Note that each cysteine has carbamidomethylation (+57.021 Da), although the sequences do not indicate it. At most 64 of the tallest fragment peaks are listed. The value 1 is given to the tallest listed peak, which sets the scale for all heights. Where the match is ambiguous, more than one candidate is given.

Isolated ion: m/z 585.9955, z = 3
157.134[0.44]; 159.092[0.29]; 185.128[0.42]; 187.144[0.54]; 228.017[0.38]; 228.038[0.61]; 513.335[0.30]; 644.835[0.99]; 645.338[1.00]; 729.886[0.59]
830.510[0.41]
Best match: LALGIFDDLDAIARPR
Confidence: low
Alternatives: none
Precursor neutral mass: 1754.965 Da
Annotation: a2 157.134; b2 185.128; y11²⁺ 644.835; y11²⁺ 13C 645.338; y13²⁺ 729.886

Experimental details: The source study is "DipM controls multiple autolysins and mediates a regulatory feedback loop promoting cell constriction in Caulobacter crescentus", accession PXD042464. The origin of the sample is Caulobacter vibrioides. Sample conditions: strain: NA1000 derivative; material: cells; extract: anti-FLAG co-immunoprecipitation after formaldehyde crosslinking. The digestion used trypsin. MS2 spectra: HCD, acquired on Q Exactive Plus.